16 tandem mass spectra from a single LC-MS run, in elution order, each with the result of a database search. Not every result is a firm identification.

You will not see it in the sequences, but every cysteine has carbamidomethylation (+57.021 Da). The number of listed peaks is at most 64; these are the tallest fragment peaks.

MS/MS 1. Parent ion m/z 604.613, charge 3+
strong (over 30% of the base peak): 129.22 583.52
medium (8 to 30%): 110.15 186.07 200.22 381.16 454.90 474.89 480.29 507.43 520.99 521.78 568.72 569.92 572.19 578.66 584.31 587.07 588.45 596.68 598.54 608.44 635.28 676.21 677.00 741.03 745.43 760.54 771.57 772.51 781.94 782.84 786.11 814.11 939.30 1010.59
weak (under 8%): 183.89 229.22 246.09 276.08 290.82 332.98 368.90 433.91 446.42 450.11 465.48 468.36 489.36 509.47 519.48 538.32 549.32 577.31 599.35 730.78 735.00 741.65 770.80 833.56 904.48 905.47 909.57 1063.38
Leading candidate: RGQM(ox)ESGAAHYQTFGR (confidence 0.80); else GQM(ox)ESGAAHYQTFGRR (confidence 0.10)
Peak labels (first sequence):
m/z 110.15: imm(H)
m/z 129.22: a1
m/z 454.90: y7 2+
m/z 480.29: y4
m/z 489.36: b4
m/z 608.44: y5
m/z 745.43: b7-NH3
m/z 771.57: y6
m/z 772.51: y6 13C
m/z 781.94: b14-H2O 2+
m/z 833.56: b8
m/z 904.48: b9

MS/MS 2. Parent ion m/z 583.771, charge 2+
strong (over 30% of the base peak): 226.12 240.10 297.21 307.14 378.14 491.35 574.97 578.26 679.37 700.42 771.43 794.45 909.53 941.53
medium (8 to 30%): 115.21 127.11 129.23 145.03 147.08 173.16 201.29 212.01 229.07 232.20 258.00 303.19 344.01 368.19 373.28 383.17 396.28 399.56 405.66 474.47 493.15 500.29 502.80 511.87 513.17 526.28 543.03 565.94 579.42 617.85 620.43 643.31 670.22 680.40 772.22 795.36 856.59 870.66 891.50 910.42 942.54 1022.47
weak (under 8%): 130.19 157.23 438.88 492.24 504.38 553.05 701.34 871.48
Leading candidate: GSLDDTSIACK (confidence 0.99)
Calculated monoisotopic mass: 1165.5285 Da
Bond coverage: 9 of 10
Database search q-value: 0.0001
Peak labels:
m/z 127.11: b2-H2O
m/z 145.03: b2
m/z 147.08: y1
m/z 240.10: b3-H2O
m/z 258.00: b3
m/z 307.14: y2
m/z 373.28: b4
m/z 378.14: y3
m/z 491.35: y4
m/z 492.24: y4 13C
m/z 511.87: y9 2+
m/z 574.97: p-H2O 2+
m/z 578.26: y5
m/z 579.42: y5 13C
m/z 679.37: y6
m/z 680.40: y6 13C
m/z 771.43: b8-H2O
m/z 794.45: y7
m/z 795.36: y7 13C
m/z 909.53: y8
m/z 910.42: y8 13C
m/z 1022.47: y9

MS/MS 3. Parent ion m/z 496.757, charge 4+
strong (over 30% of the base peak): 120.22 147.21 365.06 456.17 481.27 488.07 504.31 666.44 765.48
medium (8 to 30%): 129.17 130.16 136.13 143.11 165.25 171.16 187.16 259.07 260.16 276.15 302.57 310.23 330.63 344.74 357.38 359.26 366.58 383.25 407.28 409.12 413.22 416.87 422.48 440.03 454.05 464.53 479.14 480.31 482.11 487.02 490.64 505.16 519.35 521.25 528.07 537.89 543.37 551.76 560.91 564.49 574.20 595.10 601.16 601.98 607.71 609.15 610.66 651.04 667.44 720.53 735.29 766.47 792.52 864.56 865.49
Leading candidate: FQGGHNAGHTLVVGEAVYK (confidence 0.99)
Calculated monoisotopic mass: 1982.9963 Da
Bond coverage: 8 of 18
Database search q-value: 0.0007
Protein: Adenylosuccinate synthetase (purA, B7L289)
Peak labels:
m/z 120.22: imm(F)
m/z 129.17: y1-H2O
m/z 136.13: imm(Y)
m/z 147.21: y1
m/z 276.15: b2
m/z 310.23: y2
m/z 454.05: b9 2+
m/z 504.31: b10 2+
m/z 560.91: b11 2+
m/z 651.04: b13-H2O 2+
m/z 666.44: y6
m/z 667.44: y6 13C
m/z 765.48: y7
m/z 766.47: y7 13C
m/z 864.56: y8
m/z 865.49: y8 13C

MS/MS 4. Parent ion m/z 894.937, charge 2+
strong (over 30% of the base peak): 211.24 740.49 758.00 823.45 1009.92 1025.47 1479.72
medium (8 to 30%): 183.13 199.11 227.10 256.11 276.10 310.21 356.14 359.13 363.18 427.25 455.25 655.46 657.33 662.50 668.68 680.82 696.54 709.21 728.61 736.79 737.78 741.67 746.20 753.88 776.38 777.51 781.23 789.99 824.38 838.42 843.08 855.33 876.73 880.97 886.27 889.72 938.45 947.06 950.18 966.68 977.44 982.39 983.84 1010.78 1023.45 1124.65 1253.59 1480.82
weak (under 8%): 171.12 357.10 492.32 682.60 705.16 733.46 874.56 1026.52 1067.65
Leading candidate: IPVPEEVSDPAYETSR (confidence 0.99)
Calculated monoisotopic mass: 1787.8578 Da
Bond coverage: 11 of 15
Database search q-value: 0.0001
Peak labels:
m/z 183.13: a2
m/z 211.24: b2
m/z 310.21: b3
m/z 363.18: y3
m/z 492.32: y4
m/z 655.46: y5
m/z 740.49: y13 2+
m/z 789.99: y14 2+
m/z 823.45: y7
m/z 824.38: y7 13C
m/z 838.42: y15 2+
m/z 886.27: p-H2O 2+
m/z 938.45: y8
m/z 966.68: b9
m/z 1025.47: y9
m/z 1026.52: y9 13C
m/z 1124.65: y10
m/z 1253.59: y11
m/z 1479.72: y13
m/z 1480.82: y13 13C

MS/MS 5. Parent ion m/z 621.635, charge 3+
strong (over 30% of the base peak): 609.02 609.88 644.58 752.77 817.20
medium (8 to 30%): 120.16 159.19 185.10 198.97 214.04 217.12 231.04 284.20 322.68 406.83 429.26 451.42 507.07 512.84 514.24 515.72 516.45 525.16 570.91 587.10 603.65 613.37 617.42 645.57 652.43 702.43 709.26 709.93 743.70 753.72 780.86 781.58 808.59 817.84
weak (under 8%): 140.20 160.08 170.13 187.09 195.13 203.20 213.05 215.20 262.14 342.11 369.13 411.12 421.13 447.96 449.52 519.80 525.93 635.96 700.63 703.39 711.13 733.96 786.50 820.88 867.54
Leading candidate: ETESEAWEAADRLISR (confidence 0.99)
Calculated monoisotopic mass: 1861.8806 Da
Bond coverage: 9 of 15
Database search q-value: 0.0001
Protein: Alkanesulfonate monooxygenase (ssuD, B7KX11)
Peak labels:
m/z 159.19: imm(W)
m/z 203.20: a2
m/z 213.05: b2-H2O
m/z 231.04: b2
m/z 262.14: y2
m/z 322.68: y5 2+
m/z 342.11: b3-H2O
m/z 429.26: b4-H2O
m/z 451.42: y8 2+
m/z 515.72: y9 2+
m/z 609.02: y10 2+
m/z 644.58: y11 2+ or y5
m/z 709.26: y12 2+
m/z 752.77: y13 2+
m/z 817.20: y14 2+
m/z 867.54: y15 2+

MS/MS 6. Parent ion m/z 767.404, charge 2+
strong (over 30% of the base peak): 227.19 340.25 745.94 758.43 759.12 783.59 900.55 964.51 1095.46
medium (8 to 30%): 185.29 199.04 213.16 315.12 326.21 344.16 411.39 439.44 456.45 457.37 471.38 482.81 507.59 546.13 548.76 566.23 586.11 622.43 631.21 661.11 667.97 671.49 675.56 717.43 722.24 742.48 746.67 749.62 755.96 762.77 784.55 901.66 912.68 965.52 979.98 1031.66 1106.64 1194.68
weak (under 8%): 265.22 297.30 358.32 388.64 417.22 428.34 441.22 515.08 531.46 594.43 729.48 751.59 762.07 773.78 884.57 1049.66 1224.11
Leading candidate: LILVMPETM(ox)SVER (confidence 0.85)
Calculated monoisotopic mass: 1532.7942 Da
Bond coverage: 4 of 12
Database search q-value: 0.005
Peak labels:
m/z 199.04: a2
m/z 227.19: b2
m/z 340.25: b3
m/z 411.39: a4
m/z 439.44: b4
m/z 482.81: y8 2+
m/z 758.43: p-H2O 2+
m/z 964.51: y8
m/z 965.52: y8 13C
m/z 1095.46: y9
m/z 1194.68: y10

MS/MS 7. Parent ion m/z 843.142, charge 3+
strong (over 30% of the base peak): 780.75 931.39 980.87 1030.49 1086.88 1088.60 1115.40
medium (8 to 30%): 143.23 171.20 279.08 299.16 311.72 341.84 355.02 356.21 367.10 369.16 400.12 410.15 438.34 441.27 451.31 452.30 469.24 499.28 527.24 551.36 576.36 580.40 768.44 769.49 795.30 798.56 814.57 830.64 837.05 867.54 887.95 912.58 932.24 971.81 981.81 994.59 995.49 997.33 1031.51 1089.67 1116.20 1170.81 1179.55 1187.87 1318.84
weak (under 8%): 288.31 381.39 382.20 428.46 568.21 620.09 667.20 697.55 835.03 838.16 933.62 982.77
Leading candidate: GIQGLVVSNTTIARPTSLVESSVAK (confidence 0.90)
Calculated monoisotopic mass: 2526.4017 Da
Bond coverage: 8 of 24
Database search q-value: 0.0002
Protein: Dihydroorotate dehydrogenase (quinone) (pyrD, A0A2N9ATA1)
Peak labels:
m/z 143.23: a2
m/z 171.20: b2
m/z 299.16: b3
m/z 356.21: b4
m/z 441.27: a5
m/z 451.31: b5-H2O
m/z 452.30: b5-NH3
m/z 469.24: b5
m/z 551.36: b6-NH3
m/z 568.21: b6
m/z 667.20: b7
m/z 830.64: y16 2+
m/z 887.95: y17 2+
m/z 931.39: y18 2+
m/z 980.87: y19 2+
m/z 1030.49: y20 2+
m/z 1086.88: y21 2+
m/z 1115.40: y22 2+
m/z 1179.55: y23 2+

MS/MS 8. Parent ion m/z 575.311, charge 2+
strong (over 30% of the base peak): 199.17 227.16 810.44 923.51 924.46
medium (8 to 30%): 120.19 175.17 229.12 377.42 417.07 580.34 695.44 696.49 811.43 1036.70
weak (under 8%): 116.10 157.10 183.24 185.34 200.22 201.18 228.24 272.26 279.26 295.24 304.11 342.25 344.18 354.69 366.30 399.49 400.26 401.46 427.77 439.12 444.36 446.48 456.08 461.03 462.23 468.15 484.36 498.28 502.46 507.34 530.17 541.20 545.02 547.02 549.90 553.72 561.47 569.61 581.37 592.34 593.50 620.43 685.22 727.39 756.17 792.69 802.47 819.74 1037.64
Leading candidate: LLLDDYLER (confidence 0.99)
Calculated monoisotopic mass: 1148.6077 Da
Bond coverage: 7 of 8
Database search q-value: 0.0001
Peak labels:
m/z 157.10: y1-H2O
m/z 175.17: y1
m/z 199.17: a2
m/z 227.16: b2
m/z 304.11: y2
m/z 462.23: y7 2+
m/z 580.34: y4
m/z 581.37: y4 13C
m/z 695.44: y5
m/z 696.49: y5 13C
m/z 810.44: y6
m/z 811.43: y6 13C
m/z 923.51: y7
m/z 924.46: y7 13C
m/z 1036.70: y8
m/z 1037.64: y8 13C

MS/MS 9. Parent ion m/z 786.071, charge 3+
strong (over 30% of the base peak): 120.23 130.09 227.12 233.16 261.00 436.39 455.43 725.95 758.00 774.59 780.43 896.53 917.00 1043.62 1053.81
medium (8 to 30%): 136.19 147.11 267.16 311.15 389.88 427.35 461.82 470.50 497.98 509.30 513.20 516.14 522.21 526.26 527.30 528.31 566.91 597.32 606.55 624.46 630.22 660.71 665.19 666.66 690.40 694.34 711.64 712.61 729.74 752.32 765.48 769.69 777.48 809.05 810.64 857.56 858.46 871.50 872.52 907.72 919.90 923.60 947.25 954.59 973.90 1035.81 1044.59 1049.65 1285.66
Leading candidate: LFVASTHTPVLFFSDQGQAYK (confidence 0.99)
Calculated monoisotopic mass: 2355.1899 Da
Bond coverage: 12 of 20
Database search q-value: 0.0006
Protein: DNA gyrase subunit A (gyrA, A0A1P8QMZ6)
Peak labels:
m/z 120.23: imm(F)
m/z 130.09: y1-NH3
m/z 136.19: imm(Y)
m/z 147.11: y1
m/z 233.16: a2
m/z 261.00: b2
m/z 509.30: y4
m/z 666.66: y18 3+
m/z 694.34: y6
m/z 765.48: b14-H2O 2+
m/z 774.59: b14 2+
m/z 780.43: p-H2O 3+
m/z 857.56: b8
m/z 896.53: y8
m/z 919.90: y16 2+
m/z 954.59: b9
m/z 1043.62: y9
m/z 1044.59: y9 13C
m/z 1053.81: b10

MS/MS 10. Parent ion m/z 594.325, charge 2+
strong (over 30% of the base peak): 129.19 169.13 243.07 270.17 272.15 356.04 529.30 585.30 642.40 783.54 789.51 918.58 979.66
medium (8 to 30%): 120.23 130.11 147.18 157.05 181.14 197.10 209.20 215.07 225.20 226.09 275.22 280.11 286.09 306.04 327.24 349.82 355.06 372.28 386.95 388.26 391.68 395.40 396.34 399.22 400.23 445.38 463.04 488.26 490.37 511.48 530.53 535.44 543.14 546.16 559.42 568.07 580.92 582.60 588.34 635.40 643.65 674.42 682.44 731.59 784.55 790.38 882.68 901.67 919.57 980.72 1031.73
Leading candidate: GVLEFLEQRP (confidence 0.99)
Calculated monoisotopic mass: 1186.6346 Da
Bond coverage: 7 of 9
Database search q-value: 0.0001
Peak labels:
m/z 120.23: imm(F)
m/z 129.19: a2
m/z 157.05: b2
m/z 270.17: b3
m/z 272.15: y2
m/z 395.40: y6 2+
m/z 399.22: b4
m/z 400.23: y3
m/z 529.30: y4
m/z 546.16: b5
m/z 585.30: p-H2O 2+
m/z 642.40: y5
m/z 789.51: y6
m/z 790.38: y6 13C
m/z 918.58: y7
m/z 919.57: y7 13C
m/z 1031.73: y8

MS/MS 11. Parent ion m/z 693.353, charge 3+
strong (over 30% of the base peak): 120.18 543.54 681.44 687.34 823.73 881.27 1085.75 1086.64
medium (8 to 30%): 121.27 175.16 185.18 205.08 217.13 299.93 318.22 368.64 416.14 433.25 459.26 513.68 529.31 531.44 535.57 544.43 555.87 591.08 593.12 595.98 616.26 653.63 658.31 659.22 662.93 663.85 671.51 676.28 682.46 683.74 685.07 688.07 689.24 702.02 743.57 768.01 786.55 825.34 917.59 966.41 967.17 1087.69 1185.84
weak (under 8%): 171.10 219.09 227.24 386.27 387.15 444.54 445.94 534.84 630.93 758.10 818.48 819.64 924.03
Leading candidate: FGLDGGESMVPAMEQIIKR (confidence 0.99)
Calculated monoisotopic mass: 2077.0336 Da
Bond coverage: 11 of 18
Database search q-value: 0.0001
Peak labels:
m/z 120.18: imm(F)
m/z 175.16: y1
m/z 205.08: b2
m/z 318.22: b3
m/z 416.14: y3
m/z 433.25: b4
m/z 459.26: y7 2+
m/z 529.31: y4 or b6-H2O
m/z 543.54: y9 2+
m/z 593.12: y10 2+
m/z 658.31: b7-H2O or y11 2+
m/z 676.28: b7
m/z 687.34: p-H2O 3+
m/z 702.02: y12 2+
m/z 786.55: y6
m/z 823.73: y15 2+
m/z 881.27: y16 2+
m/z 917.59: y7
m/z 966.41: y18 2+
m/z 1085.75: y9
m/z 1086.64: y9 13C

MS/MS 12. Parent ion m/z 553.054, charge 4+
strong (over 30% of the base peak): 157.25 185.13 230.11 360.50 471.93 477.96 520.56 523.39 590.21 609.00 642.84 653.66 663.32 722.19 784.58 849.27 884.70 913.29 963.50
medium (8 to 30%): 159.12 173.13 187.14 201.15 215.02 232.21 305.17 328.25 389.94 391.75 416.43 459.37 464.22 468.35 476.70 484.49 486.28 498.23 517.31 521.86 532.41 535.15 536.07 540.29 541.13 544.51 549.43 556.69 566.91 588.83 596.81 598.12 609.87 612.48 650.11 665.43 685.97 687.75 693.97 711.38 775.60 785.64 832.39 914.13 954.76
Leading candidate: IAVTGAEFDLLHALCLRPGR (confidence 0.99)
Calculated monoisotopic mass: 2208.1837 Da
Bond coverage: 11 of 19
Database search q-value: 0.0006
Protein: Regulatory protein VirG (Mchl_4066, B7KZT5)
Peak labels:
m/z 157.25: a2 or y1-H2O
m/z 185.13: b2
m/z 232.21: y2
m/z 471.93: y8 2+
m/z 523.39: y13 3+
m/z 590.21: y15 3+
m/z 596.81: y10 2+
m/z 642.84: y17 3+
m/z 653.66: y11 2+
m/z 711.38: y12 2+
m/z 784.58: y13 2+
m/z 849.27: y14 2+
m/z 884.70: y15 2+
m/z 913.29: y16 2+
m/z 963.50: y17 2+

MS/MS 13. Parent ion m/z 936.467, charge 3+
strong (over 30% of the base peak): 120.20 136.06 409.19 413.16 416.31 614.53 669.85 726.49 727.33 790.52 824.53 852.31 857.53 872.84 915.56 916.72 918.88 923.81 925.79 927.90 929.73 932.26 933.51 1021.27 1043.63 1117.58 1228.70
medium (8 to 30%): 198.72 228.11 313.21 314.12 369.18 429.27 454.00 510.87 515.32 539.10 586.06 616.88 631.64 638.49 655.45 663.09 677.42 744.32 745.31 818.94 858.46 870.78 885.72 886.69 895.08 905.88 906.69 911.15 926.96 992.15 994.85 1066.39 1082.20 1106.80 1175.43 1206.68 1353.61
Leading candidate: NPSTGESALYGEFLINAQGEDVVAGIR (confidence 0.90)
Calculated monoisotopic mass: 2806.3774 Da
Bond coverage: 11 of 26
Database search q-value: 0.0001
Peak labels:
m/z 120.20: imm(F)
m/z 136.06: imm(Y)
m/z 416.31: y4
m/z 429.27: a5 or b9 2+
m/z 510.87: b10 2+
m/z 515.32: y5
m/z 614.53: y6
m/z 677.42: b13 2+
m/z 744.32: b8
m/z 790.52: b15 2+
m/z 857.53: b9
m/z 885.72: y17-H2O 2+
m/z 915.56: y9
m/z 916.72: y9 13C
m/z 1043.63: y10
m/z 1206.68: b12
m/z 1228.70: y12
m/z 1353.61: b13

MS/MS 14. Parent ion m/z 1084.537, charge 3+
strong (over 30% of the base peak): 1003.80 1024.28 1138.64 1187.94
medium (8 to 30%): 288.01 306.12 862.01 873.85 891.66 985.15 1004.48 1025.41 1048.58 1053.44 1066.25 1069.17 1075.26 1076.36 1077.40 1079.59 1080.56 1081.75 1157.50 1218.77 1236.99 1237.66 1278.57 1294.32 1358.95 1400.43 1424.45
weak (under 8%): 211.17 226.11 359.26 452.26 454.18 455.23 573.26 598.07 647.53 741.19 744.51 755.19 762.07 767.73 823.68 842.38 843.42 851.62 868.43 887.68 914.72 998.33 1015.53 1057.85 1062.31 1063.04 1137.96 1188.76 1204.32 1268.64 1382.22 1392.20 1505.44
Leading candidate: FGTVMENVVIDPLTRVPDFDDASLTENTR (confidence 0.99)
Calculated monoisotopic mass: 3250.5816 Da
Bond coverage: 13 of 28
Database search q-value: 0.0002
Protein: Phosphoenolpyruvate carboxykinase (ATP) (pckA, A9W382)
Peak labels:
m/z 288.01: b3-H2O
m/z 306.12: b3
m/z 868.43: y15 2+
m/z 891.66: y8
m/z 1024.28: y18 2+
m/z 1066.25: b19 2+
m/z 1081.75: y19 2+
m/z 1137.96: y20 2+
m/z 1187.94: y21 2+
m/z 1236.99: y22 2+
m/z 1268.64: y11
m/z 1294.32: y23 2+
m/z 1358.95: y24 2+
m/z 1424.45: y25 2+

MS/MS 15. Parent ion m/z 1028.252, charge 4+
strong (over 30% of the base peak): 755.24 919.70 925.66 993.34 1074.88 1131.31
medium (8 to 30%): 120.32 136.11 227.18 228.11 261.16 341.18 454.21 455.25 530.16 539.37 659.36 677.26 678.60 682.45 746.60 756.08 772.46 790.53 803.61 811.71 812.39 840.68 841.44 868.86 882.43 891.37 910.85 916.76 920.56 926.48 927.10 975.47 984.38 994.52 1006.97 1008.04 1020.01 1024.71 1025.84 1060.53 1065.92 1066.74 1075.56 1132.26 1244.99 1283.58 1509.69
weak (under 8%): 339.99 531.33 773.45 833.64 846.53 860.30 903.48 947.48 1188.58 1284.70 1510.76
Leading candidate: FGGGATWLGGTYDPELNLIYFGTGNPGPWNSALRPGDNK (confidence 0.90)
Calculated monoisotopic mass: 4108.9708 Da
Bond coverage: 11 of 38
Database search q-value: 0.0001
Peak labels:
m/z 136.11: imm(Y)
m/z 261.16: y2
m/z 530.16: y5
m/z 659.36: b7-H2O
m/z 677.26: b7
m/z 755.24: y14 2+ or b15 2+
m/z 772.46: b8-H2O
m/z 773.45: b8-H2O 13C
m/z 790.53: b8
m/z 840.68: y16 2+
m/z 919.70: y18 2+
m/z 925.66: b18 2+
m/z 993.34: y19 2+
m/z 1074.88: y20 2+
m/z 1131.31: y21 2+
m/z 1244.99: y23 2+ or b24 2+
m/z 1283.58: b13
m/z 1284.70: b13 13C
m/z 1509.69: b15
m/z 1510.76: b15 13C

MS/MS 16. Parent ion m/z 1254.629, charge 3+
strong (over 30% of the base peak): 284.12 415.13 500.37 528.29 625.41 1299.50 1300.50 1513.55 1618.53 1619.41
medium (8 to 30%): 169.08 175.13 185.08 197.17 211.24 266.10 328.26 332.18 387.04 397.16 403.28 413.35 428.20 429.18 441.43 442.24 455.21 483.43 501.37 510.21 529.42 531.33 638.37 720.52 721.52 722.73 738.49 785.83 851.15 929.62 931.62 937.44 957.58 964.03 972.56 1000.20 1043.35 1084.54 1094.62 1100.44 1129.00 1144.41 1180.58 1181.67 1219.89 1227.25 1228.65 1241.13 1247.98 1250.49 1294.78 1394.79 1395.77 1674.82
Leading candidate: SPVMLPIPGTGDPGHLAENAAGATLTLSEEDFAVLDR (confidence 0.90)
Calculated monoisotopic mass: 3760.8618 Da
Bond coverage: 13 of 36
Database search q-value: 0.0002
Peak labels:
m/z 175.13: y1
m/z 185.08: b2
m/z 266.10: b3-H2O
m/z 284.12: b3
m/z 397.16: b4-H2O
m/z 403.28: y3
m/z 415.13: b4
m/z 510.21: b5-H2O
m/z 528.29: b5
m/z 529.42: b5 13C
m/z 625.41: b6
m/z 720.52: y6 or b7-H2O
m/z 738.49: b7
m/z 957.58: y28 3+
m/z 1180.58: y10
m/z 1250.49: y24 2+
m/z 1299.50: y25 2+
m/z 1394.79: y12
m/z 1395.77: y12 13C
m/z 1674.82: y33 2+

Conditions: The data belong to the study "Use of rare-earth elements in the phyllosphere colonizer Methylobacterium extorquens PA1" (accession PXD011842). Organism(s): Methylorubrum extorquens PA1. Sample conditions: strain: PA1; material: bacterial cells; setting: in planta (Arabidopsis thaliana phyllosphere). Proteins were proteolysed with trypsin. Setup: Orbitrap Fusion, HCD. Fragment m/z values are accurate only to about 0.5.